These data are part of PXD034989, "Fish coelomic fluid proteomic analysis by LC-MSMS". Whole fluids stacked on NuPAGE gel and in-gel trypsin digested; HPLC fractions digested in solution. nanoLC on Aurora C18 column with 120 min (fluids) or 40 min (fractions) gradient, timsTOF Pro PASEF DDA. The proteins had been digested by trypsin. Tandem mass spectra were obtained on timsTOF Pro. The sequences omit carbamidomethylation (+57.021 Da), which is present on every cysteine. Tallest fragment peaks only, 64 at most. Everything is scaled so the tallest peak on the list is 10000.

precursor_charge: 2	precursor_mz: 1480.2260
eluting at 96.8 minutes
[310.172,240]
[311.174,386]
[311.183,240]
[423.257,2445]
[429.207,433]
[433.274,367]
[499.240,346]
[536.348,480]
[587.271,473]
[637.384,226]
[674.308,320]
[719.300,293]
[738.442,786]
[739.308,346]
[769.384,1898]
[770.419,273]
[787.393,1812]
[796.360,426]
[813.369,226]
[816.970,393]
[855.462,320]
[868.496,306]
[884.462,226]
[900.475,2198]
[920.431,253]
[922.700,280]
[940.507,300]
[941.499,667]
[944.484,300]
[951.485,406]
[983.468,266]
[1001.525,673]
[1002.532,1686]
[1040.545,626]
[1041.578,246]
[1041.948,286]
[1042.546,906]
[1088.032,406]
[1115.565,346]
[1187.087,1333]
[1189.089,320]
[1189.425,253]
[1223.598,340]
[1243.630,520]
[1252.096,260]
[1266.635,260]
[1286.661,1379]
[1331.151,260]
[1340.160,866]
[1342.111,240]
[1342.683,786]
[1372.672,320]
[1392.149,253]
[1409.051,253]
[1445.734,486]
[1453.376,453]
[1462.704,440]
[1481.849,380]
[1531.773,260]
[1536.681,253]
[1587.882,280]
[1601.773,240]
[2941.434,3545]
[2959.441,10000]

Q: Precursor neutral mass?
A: 2958.437 Da, the result of (m/z minus 1.00728) times 2.

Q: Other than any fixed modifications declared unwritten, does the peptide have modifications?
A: Yes, list cyclisation to pyroglutamate on the N-terminus.

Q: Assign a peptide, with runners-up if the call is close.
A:
* [Gln->pyro-Glu]-QVAFSASLLTGGQEGSTGPFTSDTTLIYK - 99%

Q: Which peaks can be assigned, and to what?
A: 310.172 -> y2 +YK, 423.257 -> y3 +I, 536.348 -> y4 +L, 637.384 -> y5 +T, 738.442 -> y6 +T, 940.507 -> y8 +SD, 1342.683 -> y12, 1187.087 -> y23^2, 429.207 -> b4, 587.271 -> b6 +SA, 674.308 -> b7 +S, 787.393 -> b8 +L, 900.475 -> b9 +L, 1001.525 -> b10 +T, 1115.565 -> b12 +GG, 1243.630 -> b13 +Q, 1372.672 -> b14 +E, 1331.151 -> y26-NH3^2, 769.384 -> b8-H2O, 1040.545 -> b11-H2O, 2959.441 -> precursor